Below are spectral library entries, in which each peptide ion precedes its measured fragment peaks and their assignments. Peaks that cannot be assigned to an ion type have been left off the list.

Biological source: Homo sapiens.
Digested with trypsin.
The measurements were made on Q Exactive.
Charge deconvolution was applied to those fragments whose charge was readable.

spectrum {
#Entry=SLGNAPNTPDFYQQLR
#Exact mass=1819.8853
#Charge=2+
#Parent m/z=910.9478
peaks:
120.082 -- 14 "Imm-F"
136.077 -- 19 "Imm-Y"
158.093 -- 4 "y1-NH3"
173.130 -- 21 "a2"
175.120 -- 20 "y1"
201.125 -- 17 "b2"
243.110 -- 10 "internal GNA"
258.147 -- 7 "b3"
283.142 -- 6 "internal NAP"
288.205 -- 4 "y2"
295.142 -- 4 "internal PNT-H2O"
313.153 -- 14 "internal PNT"
372.188 -- 5 "b4"
416.263 -- 5 "y3"
426.202 -- 5 "b5-NH3"
443.228 -- 12 "b5"
690.367 -- 19 "y5-NH3"
707.384 -- 11 "y5"
854.458 -- 39 "y6"
969.493 -- 4 "y7"
1066.540 -- 79 "y8"
1167.581 -- 13 "y9"
1281.630 -- 11 "y10"
1360.675 -- 5 "y11-H2O"
1361.671 -- 7 "y11-NH3"
1378.686 -- 100 "y11"
}
Chance of being right: 99%

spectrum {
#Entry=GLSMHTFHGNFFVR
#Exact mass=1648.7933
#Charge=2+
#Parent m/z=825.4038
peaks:
120.082 -- 79 "Imm-F"
143.119 -- 20 "a2"
158.093 -- 7 "y1-NH3"
171.114 -- 31 "b2"
175.120 -- 62 "y1"
240.136 -- 13 "b3-H2O"
258.147 -- 28 "b3"
498.251 -- 16 "a5"
526.247 -- 16 "b5"
627.292 -- 8 "b6"
739.395 -- 37 "y6"
859.426 -- 8 "y7-NH3"
876.453 -- 65 "y7"
1023.520 -- 78 "y8"
1106.565 -- 7 "y9-H2O"
1124.570 -- 100 "y9"
1243.618 -- 41 "y10-H2O"
1261.634 -- 44 "y10"
}
Chance of being right: 99%

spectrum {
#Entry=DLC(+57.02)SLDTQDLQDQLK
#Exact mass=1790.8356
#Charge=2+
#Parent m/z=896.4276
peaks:
129.103 -- 83 "y1-H2O"
130.087 -- 41 "y1-NH3"
133.044 -- 87 "Imm-C(cam)"
147.114 -- 83 "y1"
201.125 -- 100 "a2"
229.119 -- 54 "b2"
260.199 -- 33 "y2"
371.233 -- 13 "y3-NH3"
389.152 -- 19 "b3"
458.176 -- 15 "b4-H2O"
476.184 -- 19 "b4"
503.285 -- 23 "y4"
631.347 -- 21 "y5"
744.427 -- 22 "y6"
859.458 -- 36 "y7"
1088.565 -- 23 "y9"
1203.594 -- 38 "y10"
1316.683 -- 14 "y11"
}
Chance of being right: 99%